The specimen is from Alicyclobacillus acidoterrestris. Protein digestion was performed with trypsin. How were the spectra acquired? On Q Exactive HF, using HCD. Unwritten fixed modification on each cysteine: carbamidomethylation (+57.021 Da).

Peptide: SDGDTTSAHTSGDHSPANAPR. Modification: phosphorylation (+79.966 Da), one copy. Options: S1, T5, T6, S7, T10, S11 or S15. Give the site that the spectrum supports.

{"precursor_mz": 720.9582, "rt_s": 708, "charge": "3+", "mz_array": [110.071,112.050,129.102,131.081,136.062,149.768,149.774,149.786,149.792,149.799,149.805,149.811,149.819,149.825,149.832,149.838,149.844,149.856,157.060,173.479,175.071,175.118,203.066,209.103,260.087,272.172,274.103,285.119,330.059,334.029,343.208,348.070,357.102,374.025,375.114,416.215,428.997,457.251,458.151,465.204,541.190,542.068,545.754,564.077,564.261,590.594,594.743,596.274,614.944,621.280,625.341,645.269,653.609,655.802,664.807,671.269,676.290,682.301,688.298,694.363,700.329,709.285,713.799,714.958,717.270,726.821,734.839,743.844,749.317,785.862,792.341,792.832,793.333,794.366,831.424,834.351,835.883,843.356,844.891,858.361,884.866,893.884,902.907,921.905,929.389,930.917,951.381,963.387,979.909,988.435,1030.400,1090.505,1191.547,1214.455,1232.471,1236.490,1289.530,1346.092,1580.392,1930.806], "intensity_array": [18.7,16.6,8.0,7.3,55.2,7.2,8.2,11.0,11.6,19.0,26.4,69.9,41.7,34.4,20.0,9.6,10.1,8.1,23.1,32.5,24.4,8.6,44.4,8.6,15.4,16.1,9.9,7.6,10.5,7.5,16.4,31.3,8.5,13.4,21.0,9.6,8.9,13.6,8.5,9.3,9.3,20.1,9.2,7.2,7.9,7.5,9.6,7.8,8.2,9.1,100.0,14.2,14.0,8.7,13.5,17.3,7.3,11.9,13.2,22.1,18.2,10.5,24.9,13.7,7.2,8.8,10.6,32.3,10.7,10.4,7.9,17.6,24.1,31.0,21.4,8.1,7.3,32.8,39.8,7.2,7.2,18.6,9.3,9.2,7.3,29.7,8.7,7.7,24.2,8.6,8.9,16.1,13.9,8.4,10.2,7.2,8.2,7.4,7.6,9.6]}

With the modification at S15, the peptide reads SDGDTTSAHTSGDHS(+79.97)PANAPR. For y8 2+ at 465.204, y7 at 792.341 and b13 at 1232.471, S15 gives a match and placement on S11 gives none. The ion evidence from y8 2+ at 465.204, y11 2+ at 594.743 and b13 at 1232.471 matches a modified S15 and not a modification on T10. What is seen for y12 2+ at 645.269, y13 2+ at 713.799 and y14 2+ at 749.317 fits S15 and does not fit S7.

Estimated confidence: very strong
Peak annotations: 110.07: imm. H; 175.07: a2; 175.12: y1; 203.07: b2; 209.10: internal-AH; 260.09: b3; 272.17: y2; 274.10: internal-GDT; 343.21: y3; 357.10: b4-H2O; 375.11: b4; 416.22: y8-H3PO4 2+; 457.25: y4; 458.15: b5-H2O; 465.20: y8 2+; 545.75: y11-H3PO4 2+; 594.74: y11 2+; 596.27: y12-H3PO4 2+; 625.34: y6; 645.27: y12 2+; 653.61: y19 3+; 664.81: y13-H3PO4 2+; 688.30: prec-H3PO4 3+; 694.36: y7-H3PO4; 700.33: y14-H3PO4 2+; 713.80: y13 2+; 714.96: prec-H2O 3+; 717.27: b8-H2O; 743.84: y15-H3PO4 2+; 749.32: y14 2+; 792.34: y7; 792.83: y15 2+; 793.33: y15 2+ iso1; 794.37: y16-H3PO4 2+; 831.42: y8-H3PO4; 834.35: y16-H2O 2+; 843.36: y16 2+; 844.89: y17-H3PO4 2+; 884.87: y17-H2O 2+; 893.88: y17 2+; 929.39: y8; 930.92: y19-H3PO4 2+; 951.38: y18 2+; 979.91: y19 2+; 988.44: y20-H3PO4 2+; 1090.51: y11-H3PO4; 1191.55: y12-H3PO4; 1214.46: b13-H2O; 1232.47: b13; 1289.53: y12